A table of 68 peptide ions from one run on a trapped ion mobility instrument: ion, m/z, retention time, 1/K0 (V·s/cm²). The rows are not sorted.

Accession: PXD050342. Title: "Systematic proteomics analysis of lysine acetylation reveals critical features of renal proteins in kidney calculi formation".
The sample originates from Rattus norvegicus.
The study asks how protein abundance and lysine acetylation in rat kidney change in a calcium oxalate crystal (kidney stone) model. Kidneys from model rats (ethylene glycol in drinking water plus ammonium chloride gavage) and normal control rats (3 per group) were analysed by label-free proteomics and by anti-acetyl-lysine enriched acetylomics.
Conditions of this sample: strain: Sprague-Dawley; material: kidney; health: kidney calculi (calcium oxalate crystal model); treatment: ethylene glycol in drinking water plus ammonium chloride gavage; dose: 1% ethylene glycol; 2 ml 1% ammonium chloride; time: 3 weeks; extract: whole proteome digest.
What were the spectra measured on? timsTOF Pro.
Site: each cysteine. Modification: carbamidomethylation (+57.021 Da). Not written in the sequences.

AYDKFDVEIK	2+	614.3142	35.1	0.978
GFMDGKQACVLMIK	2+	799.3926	55.0	1.150
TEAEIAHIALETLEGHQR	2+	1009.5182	66.1	1.293
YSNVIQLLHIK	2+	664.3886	64.0	1.032
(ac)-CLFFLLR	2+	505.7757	62.5	0.863
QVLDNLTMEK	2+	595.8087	38.1	0.939
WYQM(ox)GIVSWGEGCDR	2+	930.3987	57.9	1.131
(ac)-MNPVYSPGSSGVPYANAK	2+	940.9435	58.6	1.160
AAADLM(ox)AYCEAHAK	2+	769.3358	19.0	1.092
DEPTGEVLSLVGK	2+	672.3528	62.5	0.990
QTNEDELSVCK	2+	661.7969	16.5	0.965
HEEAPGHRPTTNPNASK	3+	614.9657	6.4	0.919
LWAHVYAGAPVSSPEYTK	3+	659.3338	45.7	0.973
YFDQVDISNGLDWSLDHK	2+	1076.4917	71.1	1.237
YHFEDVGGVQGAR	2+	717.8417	26.5	0.995
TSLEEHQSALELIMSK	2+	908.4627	58.4	1.146
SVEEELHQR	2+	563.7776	11.0	0.916
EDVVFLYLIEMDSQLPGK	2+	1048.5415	84.4	1.237
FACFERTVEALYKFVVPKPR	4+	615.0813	78.9	0.928
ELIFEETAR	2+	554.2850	43.5	0.906
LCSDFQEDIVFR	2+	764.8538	62.2	1.046
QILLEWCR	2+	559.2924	58.0	0.903
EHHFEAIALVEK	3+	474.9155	35.6	0.879
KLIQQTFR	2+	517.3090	16.8	0.889
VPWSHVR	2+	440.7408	15.7	0.830
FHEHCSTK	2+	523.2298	4.3	0.869
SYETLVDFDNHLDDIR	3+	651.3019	64.8	0.883
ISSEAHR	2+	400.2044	4.7	0.775
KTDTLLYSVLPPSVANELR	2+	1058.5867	78.5	1.268
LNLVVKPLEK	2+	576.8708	40.5	0.971
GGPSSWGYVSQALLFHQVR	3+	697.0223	75.8	0.942
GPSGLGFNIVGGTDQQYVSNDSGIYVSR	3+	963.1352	72.9	1.087
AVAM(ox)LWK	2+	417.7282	34.0	0.760
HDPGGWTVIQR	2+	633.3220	30.3	0.954
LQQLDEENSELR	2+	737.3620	26.4	1.024
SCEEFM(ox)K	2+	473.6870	9.0	0.821
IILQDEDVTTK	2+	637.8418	31.5	0.959
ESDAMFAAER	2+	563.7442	24.6	0.878
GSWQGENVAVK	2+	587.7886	22.4	0.922
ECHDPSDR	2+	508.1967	4.7	0.840
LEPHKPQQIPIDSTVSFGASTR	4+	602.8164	42.6	0.842
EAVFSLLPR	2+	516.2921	67.1	0.873
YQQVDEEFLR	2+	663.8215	41.8	0.978
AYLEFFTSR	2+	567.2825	63.5	0.915
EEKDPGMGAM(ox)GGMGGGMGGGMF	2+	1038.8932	55.2	1.206
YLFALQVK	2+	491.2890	61.8	0.859
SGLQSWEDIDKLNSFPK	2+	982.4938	66.2	1.198
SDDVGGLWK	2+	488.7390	36.8	0.824
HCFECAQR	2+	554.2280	7.8	0.901
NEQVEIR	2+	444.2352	12.3	0.831
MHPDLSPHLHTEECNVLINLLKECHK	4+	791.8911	60.6	1.004
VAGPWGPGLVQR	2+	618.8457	48.6	0.951
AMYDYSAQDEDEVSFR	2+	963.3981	46.2	1.151
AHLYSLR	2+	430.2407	16.5	0.838
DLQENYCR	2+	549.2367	12.9	0.888
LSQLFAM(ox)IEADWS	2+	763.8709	77.5	1.056
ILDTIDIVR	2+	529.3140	55.9	0.878
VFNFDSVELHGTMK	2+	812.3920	54.9	1.132
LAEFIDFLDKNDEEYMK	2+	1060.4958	77.4	1.295
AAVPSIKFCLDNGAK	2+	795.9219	49.6	1.083
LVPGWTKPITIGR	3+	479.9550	51.4	0.793
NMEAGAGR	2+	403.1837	6.6	0.772
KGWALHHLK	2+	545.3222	9.7	0.911
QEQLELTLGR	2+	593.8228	44.8	0.922
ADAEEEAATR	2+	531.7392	7.9	0.868
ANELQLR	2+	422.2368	19.5	0.799
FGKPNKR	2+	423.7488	5.2	0.784
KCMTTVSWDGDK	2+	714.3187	21.8	0.995